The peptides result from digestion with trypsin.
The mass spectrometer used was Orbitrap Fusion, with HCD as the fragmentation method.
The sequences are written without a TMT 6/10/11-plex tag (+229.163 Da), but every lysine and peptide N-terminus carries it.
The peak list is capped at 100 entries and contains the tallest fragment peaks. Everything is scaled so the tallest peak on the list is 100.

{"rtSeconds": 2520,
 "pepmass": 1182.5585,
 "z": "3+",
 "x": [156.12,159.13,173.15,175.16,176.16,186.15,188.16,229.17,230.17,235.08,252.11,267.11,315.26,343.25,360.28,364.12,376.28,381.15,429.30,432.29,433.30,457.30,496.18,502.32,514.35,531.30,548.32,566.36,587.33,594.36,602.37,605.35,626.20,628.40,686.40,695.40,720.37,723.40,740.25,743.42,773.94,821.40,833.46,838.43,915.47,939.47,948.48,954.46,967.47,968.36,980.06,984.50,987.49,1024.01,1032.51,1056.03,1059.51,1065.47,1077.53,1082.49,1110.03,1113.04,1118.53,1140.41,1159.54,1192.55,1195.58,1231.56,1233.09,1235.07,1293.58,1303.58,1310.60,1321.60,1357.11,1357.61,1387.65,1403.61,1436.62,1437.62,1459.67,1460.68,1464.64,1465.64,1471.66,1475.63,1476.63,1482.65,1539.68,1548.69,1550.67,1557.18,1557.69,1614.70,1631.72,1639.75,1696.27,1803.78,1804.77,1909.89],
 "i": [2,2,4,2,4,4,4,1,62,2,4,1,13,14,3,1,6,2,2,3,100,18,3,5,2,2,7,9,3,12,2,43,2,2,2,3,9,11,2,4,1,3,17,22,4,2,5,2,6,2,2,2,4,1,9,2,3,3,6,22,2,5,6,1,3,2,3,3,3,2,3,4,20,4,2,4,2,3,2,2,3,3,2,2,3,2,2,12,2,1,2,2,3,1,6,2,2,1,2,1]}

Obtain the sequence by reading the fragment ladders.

Precursor record: m/z 1182.5585 | charge 3+ | neutral mass 3544.654 Da.

y series, C-terminal residue first, counted from water plus a proton (19.018):
y1 376.28: +357.26 = K(+229.16)
y2 433.30: +57.02 = G
y3 548.32: +115.02 = D
y4 605.35: +57.03 = G
y5 720.37: +115.02 = D
y6 833.46: +113.09 = L/I
y7 948.48: +115.02 = D
y8 1077.53: +129.05 = E
y9 1192.55: +115.02 = D
y10 1321.60: +129.05 = E
y11 1436.62: +115.02 = D
y12 1550.67: +114.05 = N
From the final y ion to the whole peptide (MH+): 1994.99 = a stretch of undetermined residues

b series, reading in from the N-terminus, initial value a proton (1.007):
b1 343.25: +342.24 = L/I with the terminal +229.16
b2 457.30: +114.05 = N
b3 594.36: +137.06 = H
b4 723.40: +129.04 = E
b5 838.43: +115.03 = D
b6 967.47: +129.04 = E
b7 1082.49: +115.02 = D
b8 1195.58: +113.09 = L/I
b9 1310.60: +115.02 = D
b11 1482.65: +172.05 = maybe D + G; order not shown
b12 1539.68: +57.03 = G

Across the two ladders, b 1539.68 to the complement of y 1550.67: 456.32 = maybe K(+229.16) + V; order not shown

What the steps support is LNHEDEDLD{172.05}G{456.32}NDEDEDLDGDGK; they leave the rest open. L is written for L/I.

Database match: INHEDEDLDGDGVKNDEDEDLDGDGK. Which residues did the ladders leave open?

Gap 172.05 -> GD (172.048)
Gap 456.32 -> VK[TMT6plex] (456.326)
Total: 3544.653 Da calculated, 3544.654 Da from the precursor.

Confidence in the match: very strong, 99%
Fragment matches: 376.28 [y1]; 433.30 [y2]; 548.32 [y3]; 605.35 [y4]; 720.37 [y5]; 833.46 [y6]; 948.48 [y7]; 1077.53 [y8]; 1192.55 [y9]; 1321.60 [y10]; 1436.62 [y11]; 1550.67 [y12]; 954.46 [y13++]; 1032.51 [y15++]; 1118.53 [y17++]; 343.25 [b1]; 457.30 [b2]; 594.36 [b3]; 723.40 [b4]; 838.43 [b5]; 967.47 [b6]; 1082.49 [b7]; 1195.58 [b8]; 1310.60 [b9]; 1482.65 [b11]; 1539.68 [b12]; 1113.04 [b16++]; 1235.07 [b18++]; 1357.11 [b20++]; 1557.18 [b24++]; 531.30 [y3-NH3]; 587.33 [y4-H2O]; 1059.51 [y8-H2O]; 1303.58 [y10-H2O]; 1110.03 [y17-NH3++]; 821.40 [b5-NH3]; 1065.47 [b7-NH3]; 1293.58 [b9-NH3]; 1464.64 [b11-H2O]; 1465.64 [b11-NH3]; 1548.69 [b24-NH3++]; 315.26 [a1]; 429.30 [a2]; 566.36 [a3]; 695.40 [a4]; 939.47 [a6]; 252.11 [internal NH]; 267.11 [internal HE]; 381.15 [internal NHE]; 496.18 [internal NHED]; 514.35 [internal GVK]; 628.40 [internal GVKN]; 686.40 [internal VKND]; 230.17 [whole tag]; 1357.61 [b20++ isotope]; 1437.62 [y11 isotope]; 1557.69 [b24++ isotope]